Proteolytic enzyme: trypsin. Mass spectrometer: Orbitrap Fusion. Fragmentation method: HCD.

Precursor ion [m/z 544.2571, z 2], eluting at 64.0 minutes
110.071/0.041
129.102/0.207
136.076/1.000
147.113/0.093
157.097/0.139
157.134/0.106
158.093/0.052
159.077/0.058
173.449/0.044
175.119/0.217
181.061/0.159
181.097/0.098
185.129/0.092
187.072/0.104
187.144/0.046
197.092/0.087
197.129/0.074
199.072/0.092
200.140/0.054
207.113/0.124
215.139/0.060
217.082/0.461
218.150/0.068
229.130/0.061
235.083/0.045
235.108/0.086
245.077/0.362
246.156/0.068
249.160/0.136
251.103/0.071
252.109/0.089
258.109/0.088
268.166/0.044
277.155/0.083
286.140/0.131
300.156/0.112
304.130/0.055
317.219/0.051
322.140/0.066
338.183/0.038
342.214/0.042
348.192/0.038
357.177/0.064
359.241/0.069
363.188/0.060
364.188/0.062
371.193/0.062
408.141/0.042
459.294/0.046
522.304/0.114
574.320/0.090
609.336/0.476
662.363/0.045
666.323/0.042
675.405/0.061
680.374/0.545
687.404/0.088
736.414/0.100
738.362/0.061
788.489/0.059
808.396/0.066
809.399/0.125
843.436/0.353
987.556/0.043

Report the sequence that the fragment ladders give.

The precursor's neutral mass is 1086.500 Da, given m/z 544.2571 and charge 2+.

y fragments, read from the C-terminus, starting with one water and one proton (19.018):
y1 175.119: +156.101 = R
y2 246.156: +71.037 = A
y3 359.241: +113.085 = L/I
y4 522.304: +163.063 = Y
y5 609.336: +87.032 = S
y6 680.374: +71.038 = A
y7 843.436: +163.062 = Y
Beyond the last y ion, up to the whole peptide (MH+): 244.07 = tentatively D + E, or M(+15.99) + P, order unknown

b ladder, starting at 1.007 for a proton, read from the N-terminus:
b2 245.077: +244.070 = tentatively D + E, or M(+15.99) + P, order unknown
b3 408.141: +163.064 = Y

From these steps alone: <gap 244.070>YASYLAR. L is written for L/I.

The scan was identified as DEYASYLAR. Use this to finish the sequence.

The gap of 244.070 is DE, calculated 244.070.
The peptide's calculated mass is 1086.498 Da.

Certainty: confident
Peak annotations: 136.076 = immonium Y | 157.134 = internal LA-CO | 158.093 = y1-NH3 | 159.077 = internal AS | 175.119 = y1 | 185.129 = internal LA | 207.113 = internal YA-CO | 217.082 = a2 | 229.130 = y2-NH3 | 235.108 = internal YA | 245.077 = b2 | 246.156 = y2 | 249.160 = internal YL-CO | 251.103 = internal SY | 277.155 = internal YL | 304.130 = internal YAS-H2O | 322.140 = internal YAS | 342.214 = y3-NH3 | 348.192 = internal YLA | 359.241 = y3 | 364.188 = internal SYL | 408.141 = b3 | 522.304 = y4 | 609.336 = y5 | 662.363 = y6-H2O | 680.374 = y6 | 843.436 = y7
Probably mixed in: VGEIIDAAVAK (2+, m/z 543.31): 147.113 = y1 | 157.097 = b2 | 218.150 = y2 | 286.140 = b3 | 317.219 = y3 | 459.294 = y5 | 574.320 = y6 | 687.404 = y7